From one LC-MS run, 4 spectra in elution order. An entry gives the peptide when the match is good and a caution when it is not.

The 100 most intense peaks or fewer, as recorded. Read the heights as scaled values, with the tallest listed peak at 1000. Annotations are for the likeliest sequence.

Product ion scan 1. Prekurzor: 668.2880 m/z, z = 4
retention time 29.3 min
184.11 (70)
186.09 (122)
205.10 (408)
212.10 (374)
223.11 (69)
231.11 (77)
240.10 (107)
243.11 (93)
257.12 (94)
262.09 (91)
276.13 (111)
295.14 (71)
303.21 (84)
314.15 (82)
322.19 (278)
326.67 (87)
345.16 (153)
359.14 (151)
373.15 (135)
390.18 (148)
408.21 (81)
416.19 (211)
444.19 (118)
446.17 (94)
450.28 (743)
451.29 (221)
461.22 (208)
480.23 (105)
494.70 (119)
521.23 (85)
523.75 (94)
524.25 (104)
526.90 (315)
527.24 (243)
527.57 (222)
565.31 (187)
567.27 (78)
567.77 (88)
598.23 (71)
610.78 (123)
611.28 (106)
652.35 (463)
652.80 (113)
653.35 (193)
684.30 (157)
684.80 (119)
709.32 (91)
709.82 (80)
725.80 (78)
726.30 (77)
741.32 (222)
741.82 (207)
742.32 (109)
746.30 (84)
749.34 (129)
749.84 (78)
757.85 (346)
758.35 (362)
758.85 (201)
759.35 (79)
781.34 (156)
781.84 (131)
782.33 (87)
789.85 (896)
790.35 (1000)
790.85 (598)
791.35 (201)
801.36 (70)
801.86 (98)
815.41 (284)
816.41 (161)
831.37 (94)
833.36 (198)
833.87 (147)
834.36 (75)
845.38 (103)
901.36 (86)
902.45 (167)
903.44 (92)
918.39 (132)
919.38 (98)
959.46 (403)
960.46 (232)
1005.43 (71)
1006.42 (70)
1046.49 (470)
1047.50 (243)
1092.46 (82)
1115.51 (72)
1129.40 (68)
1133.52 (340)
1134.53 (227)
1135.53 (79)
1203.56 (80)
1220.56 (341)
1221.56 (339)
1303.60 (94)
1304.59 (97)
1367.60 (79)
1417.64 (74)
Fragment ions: int. PN-CO 184.11, int. AN 186.09, b2 205.10, int. PN 212.10, int. GAN 243.11, int. ANA 257.12, int. NM(ox) 262.09, b3 276.13, y2 303.21, int. GANA 314.15, y5++ 326.67, int. PNM(ox) 359.14, b4-NH3 373.15, b4 390.18, y6++ 408.21, b5-NH3 444.19, int. SPNM(ox) 446.17, y3 450.28, y3 13C 451.29, b5 461.22, y8++ 480.23, y9++ 523.75, y9++ 13C 524.25, y14+++ 526.90, y14+++ 13C 527.24, y4 565.31, y10++ 567.27, y10++ 13C 567.77, y11++ 610.78, y11++ 13C 611.28, y5 652.35, y5 13C 653.35, y12++ 684.30, y12++ 13C 684.80, y13-CH4SO++ 709.32, y13-CH4SO++ 13C 709.82, y13++ 741.32, y13++ 13C 741.82, y13++ 13C2 742.32, y14-CH4SO++ 757.85, y14-CH4SO++ 13C 758.35, y14-CH4SO++ 13C2 758.85, y14-CH4SO++ 13C3 759.35, y14-NH3++ 781.34, y14-NH3++ 13C 781.84, y14-NH3++ 13C2 782.33, y14++ 789.85, y14++ 13C 790.35, y14++ 13C2 790.85, y14++ 13C3 791.35, y6 815.41, y6 13C 816.41, y15++ 833.36, y15++ 13C 833.87, y15++ 13C2 834.36, y7 902.45, y8 959.46, y8 13C 960.46, y9 1046.49, y9 13C 1047.50, y10-H2O 1115.51, y10 1133.52, y10 13C 1134.53, y10 13C2 1135.53, y11 1220.56, y11 13C 1221.56, y12-CH4SO 1303.60, y12-CH4SO 13C 1304.59, y12 1367.60, y13-CH4SO 1417.64
Candidate peptides:
- FGANANGN(deam)GNSSPNM(ox)SSSGSYSDFRK 0.45
- FGANAN(deam)GNGNSSPNM(ox)SSSGSYSDFRK 0.40

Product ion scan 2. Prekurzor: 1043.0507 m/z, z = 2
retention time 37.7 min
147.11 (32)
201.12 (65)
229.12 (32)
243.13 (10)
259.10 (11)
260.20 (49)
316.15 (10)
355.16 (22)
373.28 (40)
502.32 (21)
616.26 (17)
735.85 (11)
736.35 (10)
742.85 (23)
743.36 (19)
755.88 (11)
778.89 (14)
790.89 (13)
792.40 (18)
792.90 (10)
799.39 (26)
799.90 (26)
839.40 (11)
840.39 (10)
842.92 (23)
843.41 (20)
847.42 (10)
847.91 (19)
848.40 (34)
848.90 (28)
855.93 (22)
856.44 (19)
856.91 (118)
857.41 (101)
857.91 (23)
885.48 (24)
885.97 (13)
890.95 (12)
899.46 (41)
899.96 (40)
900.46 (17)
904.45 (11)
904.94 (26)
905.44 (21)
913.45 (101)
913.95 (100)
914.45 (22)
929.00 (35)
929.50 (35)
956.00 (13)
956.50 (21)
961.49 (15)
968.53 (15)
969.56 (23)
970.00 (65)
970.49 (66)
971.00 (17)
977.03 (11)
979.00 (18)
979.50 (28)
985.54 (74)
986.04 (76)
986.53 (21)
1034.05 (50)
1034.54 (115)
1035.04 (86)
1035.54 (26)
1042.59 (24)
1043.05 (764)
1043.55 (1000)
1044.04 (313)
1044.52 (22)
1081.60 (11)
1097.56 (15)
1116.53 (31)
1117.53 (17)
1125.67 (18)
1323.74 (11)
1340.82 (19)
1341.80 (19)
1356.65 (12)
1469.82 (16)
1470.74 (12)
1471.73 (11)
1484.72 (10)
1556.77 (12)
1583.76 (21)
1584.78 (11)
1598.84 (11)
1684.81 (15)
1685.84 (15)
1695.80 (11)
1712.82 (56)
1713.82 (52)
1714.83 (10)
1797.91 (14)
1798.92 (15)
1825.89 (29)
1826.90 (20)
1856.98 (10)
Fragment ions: y1 147.11, a2 201.12, b2 229.12, int. LE 243.13, int. SGN 259.10, y2 260.20, b3 316.15, b4-H2O 355.16, y3 373.28, y4 502.32, b6 616.26, b13++ 735.85, b13++ 13C 736.35, b14++ 792.40, b14++ 13C 792.90, b15-H2O++ 847.91, b15-NH3++ 848.40, b15-NH3++ 13C 848.90, b15++ 856.91, b15++ 13C 857.41, b15++ 13C2 857.91, y15++ 885.48, y15++ 13C 885.97, b16-H2O++ 904.45, b16-NH3++ 904.94, b16-NH3++ 13C 905.44, b16++ 913.45, b16++ 13C 913.95, b16++ 13C2 914.45, y16++ 929.00, y16++ 13C 929.50, b17-NH3++ 961.49, y8 969.56, b17++ 970.00, b17++ 13C 970.49, b17++ 13C2 971.00, y17-NH3++ 977.03, y17++ 985.54, y17++ 13C 986.04, y17++ 13C2 986.53, prec-H2O++ 1034.05, prec-NH3++ 1034.54, prec-NH3++ 13C 1035.04, prec-NH3++ 13C2 1035.54, prec++ 1043.05, prec++ 13C 1043.55, prec++ 13C2 1044.04, b10 1116.53, b10 13C 1117.53, y9 1125.67, b12 1356.65, y12 1469.82, b14 1583.76, b15-NH3 1695.80, b15 1712.82, b15 13C 1713.82, b15 13C2 1714.83, a16 1797.91, a16 13C 1798.92, b16 1825.89, b16 13C 1826.90, y16 1856.98
Candidate peptides:
- DLSGNEESKRPE(me)NLEILK 0.90

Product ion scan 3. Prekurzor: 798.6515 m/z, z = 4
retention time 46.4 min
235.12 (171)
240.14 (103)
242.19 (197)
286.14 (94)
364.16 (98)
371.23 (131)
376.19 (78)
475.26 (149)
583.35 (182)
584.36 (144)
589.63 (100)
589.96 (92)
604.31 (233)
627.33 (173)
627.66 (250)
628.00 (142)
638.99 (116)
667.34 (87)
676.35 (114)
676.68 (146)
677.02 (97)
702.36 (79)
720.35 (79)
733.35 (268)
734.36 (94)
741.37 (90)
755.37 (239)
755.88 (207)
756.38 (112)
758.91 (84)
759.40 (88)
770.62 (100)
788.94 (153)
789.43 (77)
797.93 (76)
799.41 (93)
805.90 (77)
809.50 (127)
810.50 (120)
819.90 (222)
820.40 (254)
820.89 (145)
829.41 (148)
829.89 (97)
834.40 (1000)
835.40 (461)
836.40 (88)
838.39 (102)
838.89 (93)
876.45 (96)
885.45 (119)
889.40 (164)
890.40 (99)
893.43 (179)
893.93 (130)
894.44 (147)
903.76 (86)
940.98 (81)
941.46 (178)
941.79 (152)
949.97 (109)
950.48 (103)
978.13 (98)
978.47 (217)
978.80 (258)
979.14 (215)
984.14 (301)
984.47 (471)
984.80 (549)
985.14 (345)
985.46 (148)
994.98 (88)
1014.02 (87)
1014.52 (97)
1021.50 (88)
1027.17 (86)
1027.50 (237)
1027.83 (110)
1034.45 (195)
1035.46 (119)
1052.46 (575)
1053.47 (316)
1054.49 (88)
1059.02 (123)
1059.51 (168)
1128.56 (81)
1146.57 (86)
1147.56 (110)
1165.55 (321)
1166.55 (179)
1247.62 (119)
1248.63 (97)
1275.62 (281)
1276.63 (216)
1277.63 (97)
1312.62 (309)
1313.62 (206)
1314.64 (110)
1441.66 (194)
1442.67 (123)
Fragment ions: b2 242.19, int. PHE 364.16, b3 371.23, y3 376.19, y4 475.26, y5 604.31, b16+++ 627.33, b16+++ 13C 627.66, b16+++ 13C2 628.00, b17+++ 676.35, b17+++ 13C 676.68, b17+++ 13C2 677.02, y6 733.35, y6 13C 734.36, b13++ 758.91, y13-NH3++ 829.89, y7 834.40, y7 13C 835.40, y7 13C2 836.40, y13++ 838.39, y13++ 13C 838.89, y24+++ 984.14, y24+++ 13C 984.47, y24+++ 13C2 984.80, y24+++ 13C3 985.14, b17++ 1014.02, b17++ 13C 1014.52, y8-H2O 1034.45, y8-H2O 13C 1035.46, y8 1052.46, y8 13C 1053.47, y9 1165.55, y9 13C 1166.55, y10 1312.62, y10 13C 1313.62, y11 1441.66, y11 13C 1442.67
Candidate peptides:
- IKELESSRPVETFPHEFLW(diox)TEEVNSR 0.90

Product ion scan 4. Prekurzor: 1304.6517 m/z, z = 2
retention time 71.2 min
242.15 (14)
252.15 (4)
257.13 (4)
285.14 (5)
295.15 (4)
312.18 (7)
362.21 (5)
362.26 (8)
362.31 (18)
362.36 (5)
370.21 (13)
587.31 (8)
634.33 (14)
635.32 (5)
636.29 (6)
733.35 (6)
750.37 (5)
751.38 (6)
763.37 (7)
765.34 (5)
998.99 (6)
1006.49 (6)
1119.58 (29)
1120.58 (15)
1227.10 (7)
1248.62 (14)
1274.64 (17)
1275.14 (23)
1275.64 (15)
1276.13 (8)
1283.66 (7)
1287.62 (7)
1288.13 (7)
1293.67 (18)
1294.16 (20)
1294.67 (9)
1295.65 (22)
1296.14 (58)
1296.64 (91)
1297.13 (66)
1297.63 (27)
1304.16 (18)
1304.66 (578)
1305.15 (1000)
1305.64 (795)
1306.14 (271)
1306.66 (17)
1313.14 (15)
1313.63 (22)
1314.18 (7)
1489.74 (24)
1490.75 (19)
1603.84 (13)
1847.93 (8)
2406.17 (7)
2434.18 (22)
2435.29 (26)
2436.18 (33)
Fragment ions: b2 242.15, int. QQ 257.13, int. FH 285.14, y2-NH3 295.15, y2 312.18, b3 370.21, y4 587.31, b5 634.33, y5-NH3 733.35, y5 750.37, b6 763.37, y8 1119.58, y8 13C 1120.58, y9 1248.62, prec-H2O++ 1295.65, prec-NH3++ 1296.14, prec-NH3++ 13C 1296.64, prec-NH3++ 13C2 1297.13, prec-NH3++ 13C3 1297.63, prec++ 1304.66, prec++ 13C 1305.15, prec++ 13C2 1305.64, prec++ 13C3 1306.14, b19 2434.18
Candidate peptides:
- IQQIEELENQLEQQLYQFHR, carrying a sodium ion in place of a proton (+21.982 Da) at an undetermined site 0.90

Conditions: The sample material stems from Dictyostelium discoideum. The study identifies the PripA-TbcrA complex acting as a Rab GAP cascade during macropinosome maturation in Dictyostelium. Proteins bound to PripA-GFP were pulled down with anti-GFP beads, separated by SDS-PAGE, and each lane was cut into three slices for LC-MS/MS. Proteins were cut into peptides with trypsin. Instrument: Q Exactive (fragmentation by HCD).